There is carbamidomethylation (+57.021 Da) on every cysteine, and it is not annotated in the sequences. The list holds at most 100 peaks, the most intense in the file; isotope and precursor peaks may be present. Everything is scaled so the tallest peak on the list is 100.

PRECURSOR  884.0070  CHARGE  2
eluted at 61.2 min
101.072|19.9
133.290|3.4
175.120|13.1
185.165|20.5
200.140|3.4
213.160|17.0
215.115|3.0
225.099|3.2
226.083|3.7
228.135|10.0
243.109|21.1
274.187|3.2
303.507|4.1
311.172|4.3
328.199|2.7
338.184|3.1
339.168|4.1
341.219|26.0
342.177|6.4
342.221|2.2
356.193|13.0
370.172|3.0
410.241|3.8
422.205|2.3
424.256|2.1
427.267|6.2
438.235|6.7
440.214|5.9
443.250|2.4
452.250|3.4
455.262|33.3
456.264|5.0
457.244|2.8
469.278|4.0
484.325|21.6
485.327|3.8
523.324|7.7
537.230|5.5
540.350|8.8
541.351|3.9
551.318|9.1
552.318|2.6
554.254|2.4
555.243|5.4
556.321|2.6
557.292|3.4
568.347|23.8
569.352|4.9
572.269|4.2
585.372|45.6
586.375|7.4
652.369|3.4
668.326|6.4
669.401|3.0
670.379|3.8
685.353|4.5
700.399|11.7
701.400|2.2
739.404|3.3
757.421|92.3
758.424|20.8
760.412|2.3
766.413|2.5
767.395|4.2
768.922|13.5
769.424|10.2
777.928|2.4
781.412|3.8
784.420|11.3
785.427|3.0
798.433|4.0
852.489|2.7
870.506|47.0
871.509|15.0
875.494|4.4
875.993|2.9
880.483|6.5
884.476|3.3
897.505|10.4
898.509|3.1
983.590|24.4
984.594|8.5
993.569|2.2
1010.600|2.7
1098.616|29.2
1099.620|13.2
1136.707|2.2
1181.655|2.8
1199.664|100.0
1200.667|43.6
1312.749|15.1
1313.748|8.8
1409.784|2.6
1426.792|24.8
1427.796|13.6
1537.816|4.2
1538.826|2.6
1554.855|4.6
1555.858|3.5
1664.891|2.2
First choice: IVQNITDLIGDTPLVR
Reliability: 0.99
Modifications: none; Elemental formula: C78H135N21O25; Calculated monoisotopic mass: 1765.9938 Da; Matched intensity: 88%; Backbone bonds with an ion: 13 of 15; Protein match: Cysteine synthase (cysK, A0ABT6TR73); Measured neutral mass: 1765.999 Da; Stretches of unproven order: I1-V2, P13-L14
Annotation: 175.120 (y1); 274.187 (y2); 484.325 (y4); 585.372 (y5); 700.399 (y6); 757.421 (y7); 870.506 (y8); 983.590 (y9); 1098.616 (y10); 1199.664 (y11); 1312.749 (y12); 1426.792 (y13); 1554.855 (y14); 777.928 (y14^2); 213.160 (b2); 341.219 (b3); 455.262 (b4); 568.347 (b5); 669.401 (b6); 784.420 (b7); 897.505 (b8); 739.404 (y7-H2O); 852.489 (y8-H2O); 1181.655 (y11-H2O); 1537.816 (y14-NH3); 768.922 (y14-H2O^2); 438.235 (b4-NH3); 551.318 (b5-NH3); 652.369 (b6-NH3); 766.413 (b7-H2O); 767.395 (b7-NH3); 880.483 (b8-NH3); 993.569 (b9-NH3); 185.165 (a2); 427.267 (a4); 540.350 (a5); 875.494 (precursor-NH3^2); 200.140 (internal-VQ-CO); 215.115 (internal-QN-CO); 228.135 (internal-VQ); 243.109 (internal-QN); 342.177 (internal-VQN); 356.193 (internal-QNI); 443.250 (internal-ITDL); 457.244 (internal-QNIT); 101.072 (imm Q); 342.221 (b3 M+1); 456.264 (b4 M+1); 485.327 (y4 M+1); 541.351 (a5 M+1); 552.318 (b5-NH3 M+1); 569.352 (b5 M+1); 586.375 (y5 M+1); 701.400 (y6 M+1); 758.424 (y7 M+1); 769.424 (y14-H2O^2 M+1); 785.427 (b7 M+1); 871.509 (y8 M+1); 875.993 (precursor-NH3^2 M+1); 898.509 (b8 M+1); 984.594 (y9 M+1); 1099.620 (y10 M+1); 1200.667 (y11 M+1); 1313.748 (y12 M+1); 1427.796 (y13 M+1); 1538.826 (y14-NH3 M+1); 1555.858 (y14 M+1)

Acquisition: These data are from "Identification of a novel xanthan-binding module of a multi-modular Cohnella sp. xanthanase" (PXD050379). Taxonomy: Cohnella sp. Culture supernatants in LDS buffer, short NuPAGE run, in-gel trypsin digestion; nanoLC C18 110 min gradient on Q Exactive HF-X, positive DDA HCD; MaxQuant LFQ. Proteins were digested with trypsin. How were the ions fragmented? By HCD.